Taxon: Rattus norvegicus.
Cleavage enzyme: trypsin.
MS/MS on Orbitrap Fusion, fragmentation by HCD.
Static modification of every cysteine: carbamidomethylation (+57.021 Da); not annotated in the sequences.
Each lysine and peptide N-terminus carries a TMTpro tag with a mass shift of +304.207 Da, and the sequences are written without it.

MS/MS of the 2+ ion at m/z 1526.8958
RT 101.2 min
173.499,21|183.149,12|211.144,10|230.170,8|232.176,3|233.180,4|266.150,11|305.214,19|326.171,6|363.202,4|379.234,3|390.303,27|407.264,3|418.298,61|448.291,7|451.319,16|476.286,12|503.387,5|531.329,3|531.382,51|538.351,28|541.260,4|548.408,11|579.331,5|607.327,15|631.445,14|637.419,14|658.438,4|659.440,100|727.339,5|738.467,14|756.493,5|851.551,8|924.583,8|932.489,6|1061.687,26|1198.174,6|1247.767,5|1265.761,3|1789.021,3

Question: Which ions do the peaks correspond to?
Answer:
- y1 +K, 451.319
- y2 +S, 538.351
- y3 +V, 637.419
- y4 +T, 738.467
- y5 +L, 851.551
- y7 +PL, 1061.687
- y8 +W, 1247.767
- b1 +L, 418.298
- b2 +L, 531.382
- b3 +Q, 659.440
- b4 +P, 756.493
- b6 +PA, 924.583
- b9 +PIM, 1265.761
- a1, 390.303
- a2, 503.387
- a3, 631.445
- internal-PI-CO, 183.149
- internal-PI, 211.144
- internal-PPA, 266.150
- internal-PLD, 326.171
- internal-PPAP, 363.202
- internal-PAPI, 379.234
- internal-PPAPI, 476.286
- internal-PLDTN, 541.260
- internal-PPAPIM, 607.327
- internal-PLDTNW, 727.339
- whole tag, 305.214

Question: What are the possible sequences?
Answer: LLQPPAPIMPLDTNWPLLTVSK
Estimated confidence: confident, 99%

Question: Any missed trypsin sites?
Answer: None.

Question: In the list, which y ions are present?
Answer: y1, y2, y3, y4, y5, y7 and y8.

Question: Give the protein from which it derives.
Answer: Coatomer subunit alpha (Copa, G3V6T1), residues 797 to 818.